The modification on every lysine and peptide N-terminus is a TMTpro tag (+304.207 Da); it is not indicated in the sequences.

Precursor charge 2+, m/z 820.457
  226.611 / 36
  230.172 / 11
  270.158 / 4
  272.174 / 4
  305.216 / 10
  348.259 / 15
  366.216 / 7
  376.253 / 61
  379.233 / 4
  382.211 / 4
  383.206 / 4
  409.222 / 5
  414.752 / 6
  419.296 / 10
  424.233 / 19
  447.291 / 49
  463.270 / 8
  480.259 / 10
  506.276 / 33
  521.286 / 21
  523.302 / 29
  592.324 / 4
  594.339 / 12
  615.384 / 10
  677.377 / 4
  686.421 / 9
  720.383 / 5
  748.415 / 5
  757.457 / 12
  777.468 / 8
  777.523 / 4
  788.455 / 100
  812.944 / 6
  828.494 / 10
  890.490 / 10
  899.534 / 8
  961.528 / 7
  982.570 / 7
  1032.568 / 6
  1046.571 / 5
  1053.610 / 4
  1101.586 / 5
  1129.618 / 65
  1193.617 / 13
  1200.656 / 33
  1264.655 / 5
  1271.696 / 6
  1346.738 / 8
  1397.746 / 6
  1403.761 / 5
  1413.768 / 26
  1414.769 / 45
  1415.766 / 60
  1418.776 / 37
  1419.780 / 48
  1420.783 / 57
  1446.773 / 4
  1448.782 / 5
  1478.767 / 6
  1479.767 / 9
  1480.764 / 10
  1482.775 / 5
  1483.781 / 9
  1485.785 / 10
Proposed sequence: AAPAAAAAM[+15.9949]APPGPR
How sure: very strong, 99%
Mods: oxidation on M9
Matched intensity: 51%
Backbone bonds with an ion: 10 of 14
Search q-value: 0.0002
From protein: Dihydrolipoyllysine-residue acetyltransferase component of pyruvate dehydrogenase complex, mitochondrial (Dlat, Q8BMF4)
Location: 392-406
Species: Mus musculus
Observed mass: 1638.899 Da
Marked peaks:
272.174  y2
523.302  y5
594.339  y6
1193.617  y13
1264.655  y14
376.253  b1
447.291  b2
615.384  b4
686.421  b5
757.457  b6
828.494  b7
899.534  b8
1046.571  b9
409.222  y4-NH3
506.276  y5-NH3
677.377  y7-CH4SO
748.415  y8-CH4SO
890.490  y10-CH4SO
961.528  y11-CH4SO
1032.568  y12-CH4SO
1129.618  y13-CH4SO
1200.656  y14-CH4SO
982.570  b9-CH4SO
1053.610  b10-CH4SO
348.259  a1
419.296  a2
788.455  precursor-CH4SO²⁺
382.211  int PAAAA
305.216  intact tag

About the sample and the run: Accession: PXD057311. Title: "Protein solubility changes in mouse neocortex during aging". In terms of species, the sample is from Mus musculus. Conditions of this sample: run type: fraction series; material: neocortex; fraction: basic pH fraction 54. The digest was prepared with trypsin. Fragment spectra were generated by HCD and measured on Orbitrap Exploris 480.